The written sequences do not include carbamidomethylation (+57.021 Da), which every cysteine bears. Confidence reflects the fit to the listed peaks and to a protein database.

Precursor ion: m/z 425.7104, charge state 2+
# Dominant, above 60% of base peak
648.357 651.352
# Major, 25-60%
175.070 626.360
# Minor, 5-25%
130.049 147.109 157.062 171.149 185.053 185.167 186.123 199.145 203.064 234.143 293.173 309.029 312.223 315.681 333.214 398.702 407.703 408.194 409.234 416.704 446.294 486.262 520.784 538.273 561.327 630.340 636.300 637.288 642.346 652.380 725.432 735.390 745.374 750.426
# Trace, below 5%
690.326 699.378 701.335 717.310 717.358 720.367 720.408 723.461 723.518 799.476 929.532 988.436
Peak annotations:
mz,ion
234.143,y2
333.214,y3
446.294,y4
561.327,y5
648.357,y6
735.390,y7
203.064,b2
630.340,y6-H2O
315.681,y6-H2O++
185.053,b2-H2O
175.070,a2
416.704,p-H2O++
Possible peptides: {"DSSDLVSK": "firm, 99%"}
Chemical formula: C34H59N9O16
Mass error: -2.0 ppm
Intensity explained: 43%
Bonds covered: 6 of 7
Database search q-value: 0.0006
Observed mass: 849.406 Da
Order not fixed by the main ion series: S7-K8

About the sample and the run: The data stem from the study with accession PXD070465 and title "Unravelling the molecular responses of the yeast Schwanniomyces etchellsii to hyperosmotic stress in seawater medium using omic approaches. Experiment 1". Sample conditions: organism: Schwanniomyces etchellsii; strain: CECT 11406; material: yeast cells. The protein sample was treated with trypsin for digestion. Measured on TripleTOF 6600+.